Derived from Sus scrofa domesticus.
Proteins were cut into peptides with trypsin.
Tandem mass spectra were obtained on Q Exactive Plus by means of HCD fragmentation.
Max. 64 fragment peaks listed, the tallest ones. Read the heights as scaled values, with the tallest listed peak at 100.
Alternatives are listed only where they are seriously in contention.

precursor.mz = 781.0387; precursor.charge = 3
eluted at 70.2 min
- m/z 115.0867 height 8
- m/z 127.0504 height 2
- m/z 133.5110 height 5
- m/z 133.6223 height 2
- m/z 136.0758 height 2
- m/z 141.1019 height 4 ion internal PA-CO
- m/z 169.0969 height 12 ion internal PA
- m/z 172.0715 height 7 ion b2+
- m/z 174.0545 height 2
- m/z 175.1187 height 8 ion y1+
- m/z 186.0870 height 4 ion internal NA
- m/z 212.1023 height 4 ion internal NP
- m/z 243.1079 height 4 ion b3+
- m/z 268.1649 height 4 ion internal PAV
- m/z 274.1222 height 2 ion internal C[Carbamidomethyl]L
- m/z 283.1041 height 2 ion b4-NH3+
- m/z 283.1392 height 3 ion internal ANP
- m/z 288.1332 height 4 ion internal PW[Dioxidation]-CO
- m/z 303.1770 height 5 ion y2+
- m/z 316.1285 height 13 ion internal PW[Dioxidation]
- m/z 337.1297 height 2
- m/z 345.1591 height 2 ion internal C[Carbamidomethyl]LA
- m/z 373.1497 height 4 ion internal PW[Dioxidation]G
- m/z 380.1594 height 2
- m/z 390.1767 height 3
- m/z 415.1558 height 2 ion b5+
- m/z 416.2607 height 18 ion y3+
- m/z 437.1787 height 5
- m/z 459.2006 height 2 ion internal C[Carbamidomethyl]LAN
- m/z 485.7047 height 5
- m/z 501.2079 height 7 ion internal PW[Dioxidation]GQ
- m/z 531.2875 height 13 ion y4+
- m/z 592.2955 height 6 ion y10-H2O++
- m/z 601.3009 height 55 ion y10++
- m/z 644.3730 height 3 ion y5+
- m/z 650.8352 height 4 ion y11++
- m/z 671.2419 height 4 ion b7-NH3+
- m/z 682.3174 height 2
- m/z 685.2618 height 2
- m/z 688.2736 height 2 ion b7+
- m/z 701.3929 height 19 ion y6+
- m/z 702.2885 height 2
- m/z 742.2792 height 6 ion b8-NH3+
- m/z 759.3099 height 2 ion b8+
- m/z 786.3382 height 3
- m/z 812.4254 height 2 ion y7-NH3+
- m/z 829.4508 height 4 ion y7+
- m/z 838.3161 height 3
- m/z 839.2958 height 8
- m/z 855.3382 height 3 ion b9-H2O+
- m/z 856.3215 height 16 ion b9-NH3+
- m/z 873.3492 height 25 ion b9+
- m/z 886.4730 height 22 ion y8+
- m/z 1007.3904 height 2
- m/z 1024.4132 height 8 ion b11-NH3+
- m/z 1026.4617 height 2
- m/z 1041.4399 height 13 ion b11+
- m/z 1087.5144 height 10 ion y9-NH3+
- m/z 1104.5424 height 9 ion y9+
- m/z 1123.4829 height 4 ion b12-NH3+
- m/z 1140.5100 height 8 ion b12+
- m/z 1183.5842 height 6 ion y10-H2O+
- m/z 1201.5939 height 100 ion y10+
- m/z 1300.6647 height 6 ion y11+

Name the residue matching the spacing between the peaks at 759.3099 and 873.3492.
Here the gap is 114.0393, a match for asparagine (N) with its residue mass of 114.0429.

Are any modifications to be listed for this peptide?
Reportable modification: yes; carbamidomethylation on C6 and dioxidation on W14.

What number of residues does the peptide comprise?
It has 22 residues.

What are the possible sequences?
GNAGDC[Carbamidomethyl]LANPAVPW[Dioxidation]GQGIDIQR
Posterior probability: 90%
Could also be: none

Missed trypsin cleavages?
The peptide contains none.

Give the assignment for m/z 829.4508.
The peak at m/z 829.4508 is the ion y7+, which here means the last 7 residues (QGIDIQR), charge 1+.

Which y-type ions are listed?
y1, y2, y3, y4, y5, y6, y7, y8, y9, y10 and y11.

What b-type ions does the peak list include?
b2, b3, b5, b7, b8, b9, b11 and b12.